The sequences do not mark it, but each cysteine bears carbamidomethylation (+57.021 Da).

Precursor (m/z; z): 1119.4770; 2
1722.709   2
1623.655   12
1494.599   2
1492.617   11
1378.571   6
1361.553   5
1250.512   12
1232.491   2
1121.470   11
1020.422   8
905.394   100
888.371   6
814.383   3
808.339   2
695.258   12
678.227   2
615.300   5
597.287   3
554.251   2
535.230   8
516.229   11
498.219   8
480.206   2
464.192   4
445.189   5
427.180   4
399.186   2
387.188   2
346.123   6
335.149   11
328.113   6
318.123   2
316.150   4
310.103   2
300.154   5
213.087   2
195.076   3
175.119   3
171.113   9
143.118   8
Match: AVETDVMNQETDPLCAECR
Probability correct: 99%
Formula: C88H144N26O36S3; Calculated mass: 2236.9399 Da; Intensity explained: 93%; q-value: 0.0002; Neutral mass: 2236.939 Da
Fragment matches:
* 175.119 = y1 +R
* 335.149 = y2 +C
* 464.192 = y3 +E
* 535.230 = y4 +A
* 695.258 = y5 +C
* 808.339 = y6 +L
* 905.394 = y7 +P
* 1020.422 = y8 +D
* 1121.470 = y9 +T
* 1250.512 = y10 +E
* 1378.571 = y11 +Q
* 1492.617 = y12 +N
* 1623.655 = y13 +M
* 1722.709 = y14 +V
* 171.113 = b2 +AV
* 300.154 = b3 +E
* 516.229 = b5 +TD
* 615.300 = b6 +V
* 318.123 = y2-NH3
* 678.227 = y5-NH3
* 888.371 = y7-NH3
* 1232.491 = y10-H2O
* 1361.553 = y11-NH3
* 498.219 = b5-H2O
* 597.287 = b6-H2O
* 143.118 = a2
* 213.087 = internal DP
* 316.150 = internal TDV
* 328.113 = internal ETD-H2O
* 346.123 = internal ETD
* 445.189 = internal VETD

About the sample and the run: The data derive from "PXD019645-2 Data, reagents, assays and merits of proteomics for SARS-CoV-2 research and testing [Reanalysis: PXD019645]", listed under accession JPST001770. Proteins were subjected to digestion with trypsin. The mass spectrometer was Orbitrap Fusion Lumos.